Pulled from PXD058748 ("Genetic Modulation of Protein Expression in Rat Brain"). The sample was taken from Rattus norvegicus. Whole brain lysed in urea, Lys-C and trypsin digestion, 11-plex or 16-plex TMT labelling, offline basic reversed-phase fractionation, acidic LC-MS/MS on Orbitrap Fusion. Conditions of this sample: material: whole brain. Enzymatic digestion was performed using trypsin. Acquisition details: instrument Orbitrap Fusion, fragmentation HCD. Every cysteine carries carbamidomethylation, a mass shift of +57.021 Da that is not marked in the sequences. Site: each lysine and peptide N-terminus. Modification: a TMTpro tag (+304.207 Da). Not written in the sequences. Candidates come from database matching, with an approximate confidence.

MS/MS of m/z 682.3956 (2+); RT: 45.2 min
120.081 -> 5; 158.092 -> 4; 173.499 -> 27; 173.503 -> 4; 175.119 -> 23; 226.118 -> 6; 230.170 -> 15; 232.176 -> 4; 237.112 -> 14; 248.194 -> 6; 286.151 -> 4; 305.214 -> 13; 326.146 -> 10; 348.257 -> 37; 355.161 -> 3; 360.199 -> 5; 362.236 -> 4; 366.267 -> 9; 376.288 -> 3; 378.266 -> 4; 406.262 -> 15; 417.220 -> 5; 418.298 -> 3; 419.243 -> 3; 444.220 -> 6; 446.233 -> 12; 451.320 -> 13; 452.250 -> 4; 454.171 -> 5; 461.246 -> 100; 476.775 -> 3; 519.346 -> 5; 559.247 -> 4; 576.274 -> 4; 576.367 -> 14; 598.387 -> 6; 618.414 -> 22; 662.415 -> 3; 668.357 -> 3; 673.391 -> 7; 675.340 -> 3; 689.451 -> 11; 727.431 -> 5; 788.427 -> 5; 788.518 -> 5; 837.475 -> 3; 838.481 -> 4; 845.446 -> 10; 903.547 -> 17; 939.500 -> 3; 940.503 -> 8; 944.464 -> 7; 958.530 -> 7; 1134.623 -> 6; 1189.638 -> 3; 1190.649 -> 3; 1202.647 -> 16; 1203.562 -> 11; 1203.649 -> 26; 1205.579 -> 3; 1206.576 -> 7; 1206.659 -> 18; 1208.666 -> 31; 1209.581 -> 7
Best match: TLGLVDTGQR
Assignment confidence: 0.99
Competing matches: none
Mods: only the fixed ones; Molecular formula: C52[13C]7H103N15[15N]2O19; Matched intensity: 40%; Cleavages seen: 8 of 9; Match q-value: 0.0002; Precursor neutral mass: 1362.777 Da; Residues whose order the peaks leave open: G8-Q9
Peak identities:
158.092 → y1-17
175.119 → y1
286.151 → y2-17
305.214 → whole tag
360.199 → y3
378.266 → a1
406.262 → b1
444.220 → y4-17
461.246 → y4
519.346 → b2
559.247 → y5-17
576.274 → y5
576.367 → b3
673.391 → p-18(2+)
675.340 → y6
689.451 → b4
788.427 → y7
788.518 → b5
845.446 → y8
903.547 → b6
958.530 → y9